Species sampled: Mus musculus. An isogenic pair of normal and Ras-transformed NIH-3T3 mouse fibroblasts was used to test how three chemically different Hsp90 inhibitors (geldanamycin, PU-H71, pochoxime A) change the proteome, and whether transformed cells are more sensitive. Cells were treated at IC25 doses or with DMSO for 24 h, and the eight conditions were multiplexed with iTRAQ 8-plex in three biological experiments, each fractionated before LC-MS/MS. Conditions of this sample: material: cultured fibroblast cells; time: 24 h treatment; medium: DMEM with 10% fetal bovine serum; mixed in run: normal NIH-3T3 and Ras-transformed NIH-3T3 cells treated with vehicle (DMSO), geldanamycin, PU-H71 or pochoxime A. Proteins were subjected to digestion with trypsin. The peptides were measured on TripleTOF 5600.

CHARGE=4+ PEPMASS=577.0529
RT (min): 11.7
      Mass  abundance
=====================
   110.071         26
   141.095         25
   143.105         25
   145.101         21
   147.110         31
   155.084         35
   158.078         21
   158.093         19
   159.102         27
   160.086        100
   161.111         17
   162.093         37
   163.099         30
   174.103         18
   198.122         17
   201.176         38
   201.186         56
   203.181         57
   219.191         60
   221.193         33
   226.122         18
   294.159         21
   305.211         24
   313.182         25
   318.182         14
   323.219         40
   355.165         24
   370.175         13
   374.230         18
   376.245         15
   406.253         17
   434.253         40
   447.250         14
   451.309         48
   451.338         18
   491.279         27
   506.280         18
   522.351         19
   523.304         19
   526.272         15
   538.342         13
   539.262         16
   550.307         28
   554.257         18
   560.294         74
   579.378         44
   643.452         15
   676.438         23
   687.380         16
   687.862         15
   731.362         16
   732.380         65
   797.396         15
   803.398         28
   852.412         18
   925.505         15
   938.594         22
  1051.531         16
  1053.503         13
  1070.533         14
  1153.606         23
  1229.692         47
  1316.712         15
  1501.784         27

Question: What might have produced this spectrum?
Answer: [iTRAQ8plex]-EGSPGAEGSPGRDGAPGAK[iTRAQ8plex] - 99%

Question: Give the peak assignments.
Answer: cleaved tag = 305.21, y5++ = 374.23, a1 = 406.25, b1 = 434.25, y1 = 451.31, b2 = 491.28, y2 = 522.35, a3 = 550.31, b3-H2O = 560.29, y3 = 579.38, y4 = 676.44, y12++ = 687.38, b5 = 732.38, y10 = 1229.69, y11 = 1316.71